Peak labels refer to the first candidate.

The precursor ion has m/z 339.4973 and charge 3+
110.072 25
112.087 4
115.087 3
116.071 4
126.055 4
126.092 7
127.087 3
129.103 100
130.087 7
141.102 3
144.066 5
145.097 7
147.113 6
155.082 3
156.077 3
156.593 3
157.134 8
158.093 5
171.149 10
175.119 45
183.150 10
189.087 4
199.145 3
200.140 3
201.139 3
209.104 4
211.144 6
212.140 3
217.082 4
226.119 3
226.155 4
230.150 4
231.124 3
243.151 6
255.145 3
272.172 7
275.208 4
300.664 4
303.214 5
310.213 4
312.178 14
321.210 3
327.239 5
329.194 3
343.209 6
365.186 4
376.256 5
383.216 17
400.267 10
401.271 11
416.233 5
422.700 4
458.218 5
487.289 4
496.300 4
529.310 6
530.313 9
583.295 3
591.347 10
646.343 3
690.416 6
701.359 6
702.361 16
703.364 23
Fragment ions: y1 (175.119) | y2 (272.172) | y3 (329.194) | y4 2+ (243.151) | y5 2+ (300.664) | y6 2+ (365.186) | y7 2+ (422.700) | y8 2+ (458.218) | y1-NH3 (158.093) | y2-NH3 (255.145) | y5-NH3 (583.295) | b2-H2O (155.082) | a2 (145.097) | immonium R-NH3 (112.087)
Peptide: TADEDRGPR
How sure: firm, 99%
Other candidates: n/a
Modifications: none
Calculated mass: 1015.4683 Da
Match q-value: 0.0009
Protein: Eukaryotic translation initiation factor 3 subunit A (Eif3a, P23116)
Species: Mus musculus
Neutral mass: 1015.470 Da
Stretches of unproven order: none

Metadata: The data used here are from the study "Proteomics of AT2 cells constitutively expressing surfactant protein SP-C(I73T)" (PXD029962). Source species: Mus musculus. Sample conditions: strain: C57BL/6J; material: isolated lung alveolar type 2 cells; genotype: Sftpc I73T knock-in (I73T/CreERT). Digestion was done with trypsin. Instrument: Q Exactive HF (fragmentation by HCD).